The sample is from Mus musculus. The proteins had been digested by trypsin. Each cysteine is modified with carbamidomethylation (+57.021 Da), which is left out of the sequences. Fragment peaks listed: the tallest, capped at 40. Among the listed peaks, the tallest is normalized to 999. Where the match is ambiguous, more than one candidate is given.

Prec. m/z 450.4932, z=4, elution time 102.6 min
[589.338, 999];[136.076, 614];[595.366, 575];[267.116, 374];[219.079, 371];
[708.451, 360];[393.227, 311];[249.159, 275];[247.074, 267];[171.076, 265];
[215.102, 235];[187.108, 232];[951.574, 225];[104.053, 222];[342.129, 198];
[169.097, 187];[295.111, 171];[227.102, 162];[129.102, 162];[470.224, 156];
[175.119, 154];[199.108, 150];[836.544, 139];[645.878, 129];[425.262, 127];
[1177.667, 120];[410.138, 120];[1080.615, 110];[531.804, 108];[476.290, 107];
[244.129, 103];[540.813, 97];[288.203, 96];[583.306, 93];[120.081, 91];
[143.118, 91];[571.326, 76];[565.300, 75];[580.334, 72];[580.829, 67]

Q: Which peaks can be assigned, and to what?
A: y(1) = 175.119, y(2) = 288.203, y(3) = 425.262, y(5) = 595.366, y(6) = 708.451, y(7) = 836.544, y(8) = 951.574, y(8) 2+ = 476.290, y(9) = 1080.615, y(9) 2+ = 540.813, y(10) = 1177.667, y(10) 2+ = 589.338, y(10) 3+ = 393.227, y(11) 2+ = 645.878, b(2) = 215.102, y(9)-H2O 2+ = 531.804, y(10)-H2O 2+ = 580.334, y(10)-NH3 2+ = 580.829, a(2) = 187.108, int. PE-CO = 199.108, int. DM-CO = 219.079, int. PE = 227.102, int. DK = 244.129, int. DM = 247.074, int. MY-CO = 267.116, int. MY = 295.111, int. PED = 342.129, int. DMY = 410.138, int. PEDK = 470.224, int. PEDKI = 583.306, imm M = 104.053, imm Y = 136.076

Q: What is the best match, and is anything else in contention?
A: VDMYLPEDKIGLHLR, near certain

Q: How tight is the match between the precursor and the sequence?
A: The deviation from the calculated m/z of 450.4935 is -0.6 ppm.

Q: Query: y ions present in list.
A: y1, y2, y3, y5, y6, y7, y8, y9, y10 and y11.

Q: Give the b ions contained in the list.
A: b2.

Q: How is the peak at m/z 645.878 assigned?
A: Identity of m/z 645.878: y(11) 2+ - the last 11 residues (LPEDKIGLHLR), charge 2+.